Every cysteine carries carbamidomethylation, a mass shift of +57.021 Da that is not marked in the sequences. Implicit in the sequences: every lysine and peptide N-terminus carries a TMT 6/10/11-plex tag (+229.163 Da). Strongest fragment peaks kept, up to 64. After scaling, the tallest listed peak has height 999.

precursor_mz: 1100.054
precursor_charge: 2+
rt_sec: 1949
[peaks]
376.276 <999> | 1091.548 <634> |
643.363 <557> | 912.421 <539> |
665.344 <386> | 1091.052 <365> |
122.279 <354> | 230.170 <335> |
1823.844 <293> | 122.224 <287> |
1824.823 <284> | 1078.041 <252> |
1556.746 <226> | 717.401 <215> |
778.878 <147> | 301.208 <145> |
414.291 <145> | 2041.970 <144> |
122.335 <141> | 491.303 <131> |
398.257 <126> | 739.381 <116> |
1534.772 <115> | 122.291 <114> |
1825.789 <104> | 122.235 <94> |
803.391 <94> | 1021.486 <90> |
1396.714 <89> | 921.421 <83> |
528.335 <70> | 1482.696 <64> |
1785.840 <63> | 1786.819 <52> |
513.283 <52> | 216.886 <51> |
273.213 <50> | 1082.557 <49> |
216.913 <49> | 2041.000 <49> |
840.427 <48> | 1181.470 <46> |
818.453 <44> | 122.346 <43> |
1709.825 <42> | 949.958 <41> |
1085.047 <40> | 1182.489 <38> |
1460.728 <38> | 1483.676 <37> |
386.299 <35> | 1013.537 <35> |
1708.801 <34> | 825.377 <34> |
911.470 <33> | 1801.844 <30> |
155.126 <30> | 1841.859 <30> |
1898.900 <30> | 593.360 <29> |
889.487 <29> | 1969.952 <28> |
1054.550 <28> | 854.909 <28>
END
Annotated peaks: y1 +K (376.276); y2 +D (491.303); y4 +PE[Cation:Na] (739.381); y5 +T (840.427); y6 +A (911.470); y11 (1396.714); y12 +C (1556.746); y12++ (778.878); y15 +IND (1898.900); y15++ (949.958); b1 +A (301.208); b2 +I (414.291); b3 +N (528.335); b4 +D (643.363); b5 +C (803.391); b12 (1460.728); b14 +PE[Cation:Na] (1708.801); b15 +D (1823.844); a1 (273.213); a2 (386.299); precursor-H2O++ (1091.052); precursor-NH3++ (1091.548); intact tag (230.170)
Putative peptide: AINDCPTSSLATPEDK, carrying a sodium ion in place of a proton (+21.982 Da) at an undetermined site, probability 0.90
Observed mass: 2198.093 Da

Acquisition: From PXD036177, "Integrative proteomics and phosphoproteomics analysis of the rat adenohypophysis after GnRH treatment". The sample originates from Rattus norvegicus. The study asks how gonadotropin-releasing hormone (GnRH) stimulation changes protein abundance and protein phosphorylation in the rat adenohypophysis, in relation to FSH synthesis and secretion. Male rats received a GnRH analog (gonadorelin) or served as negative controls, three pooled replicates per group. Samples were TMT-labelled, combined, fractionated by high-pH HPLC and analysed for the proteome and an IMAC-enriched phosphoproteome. Recorded for this sample: material: adenohypophysis; multiplexed conditions: negative control and GnRH (gonadorelin) treated. The proteins underwent trypsin digestion. Acquisition: HCD on Q Exactive HF.